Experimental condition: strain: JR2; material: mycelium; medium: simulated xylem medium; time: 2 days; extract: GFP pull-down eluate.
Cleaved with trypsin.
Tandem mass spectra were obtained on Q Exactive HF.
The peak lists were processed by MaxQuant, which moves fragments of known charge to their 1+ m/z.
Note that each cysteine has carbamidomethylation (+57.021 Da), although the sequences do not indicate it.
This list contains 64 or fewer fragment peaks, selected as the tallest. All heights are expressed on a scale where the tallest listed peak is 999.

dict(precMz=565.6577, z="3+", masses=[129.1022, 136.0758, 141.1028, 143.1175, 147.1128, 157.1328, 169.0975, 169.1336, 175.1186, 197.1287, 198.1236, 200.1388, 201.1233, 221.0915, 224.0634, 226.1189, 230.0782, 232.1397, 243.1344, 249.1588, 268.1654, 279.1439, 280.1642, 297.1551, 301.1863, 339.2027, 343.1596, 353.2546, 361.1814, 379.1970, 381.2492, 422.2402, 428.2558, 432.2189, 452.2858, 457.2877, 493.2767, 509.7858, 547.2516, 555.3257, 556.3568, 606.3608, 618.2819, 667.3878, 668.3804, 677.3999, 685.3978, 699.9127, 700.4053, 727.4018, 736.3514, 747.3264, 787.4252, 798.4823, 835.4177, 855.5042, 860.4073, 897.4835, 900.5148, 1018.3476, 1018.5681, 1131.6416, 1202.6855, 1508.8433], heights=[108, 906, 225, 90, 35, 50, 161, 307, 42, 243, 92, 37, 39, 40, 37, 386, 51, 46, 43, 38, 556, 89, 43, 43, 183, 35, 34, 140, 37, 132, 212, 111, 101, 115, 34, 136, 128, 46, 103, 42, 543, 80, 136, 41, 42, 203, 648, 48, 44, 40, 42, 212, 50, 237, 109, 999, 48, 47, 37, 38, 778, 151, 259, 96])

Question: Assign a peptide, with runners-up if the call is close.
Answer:
1. APQPVAIYGLEVRPGK, 99%

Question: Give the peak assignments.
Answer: 129.1022 (y(1)-H2O), 136.0758 (imm. Y), 141.1028 (a(2)), 147.1128 (y(1)), 169.0975 (b(2)), 169.1336 (internal PV-CO), 197.1287 (internal PV), 198.1236 (internal PQ-CO), 221.0915 (internal YG), 226.1189 (internal PQ), 243.1344 (internal LE), 268.1654 (internal PVA), 279.1439 (b(3)-H2O), 297.1551 (b(3)), 301.1863 (y(3)), 381.2492 (internal PVAI), 422.2402 (internal PQPV), 428.2558 (y(8)++), 457.2877 (y(4)), 493.2767 (b(5)), 509.7858 (y(9)++), 556.3568 (y(5)), 606.3608 (internal PQPVAI), 667.3878 (y(6)-H2O), 677.3999 (b(7)), 685.3978 (y(6)), 699.9127 (y(13)++), 798.4823 (y(7)), 855.5042 (y(8)), 897.4835 (b(9)), 1018.5681 (y(9)), 1131.6416 (y(10)), 1202.6855 (y(11))

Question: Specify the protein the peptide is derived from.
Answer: FK506-binding protein (BJF96_g8497, A0AA44WCD8), residues 2 to 17; number of other genes with the same peptide: 1.

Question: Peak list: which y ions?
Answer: y1, y3, y4, y5, y6, y7, y8, y9, y10, y11 and y13.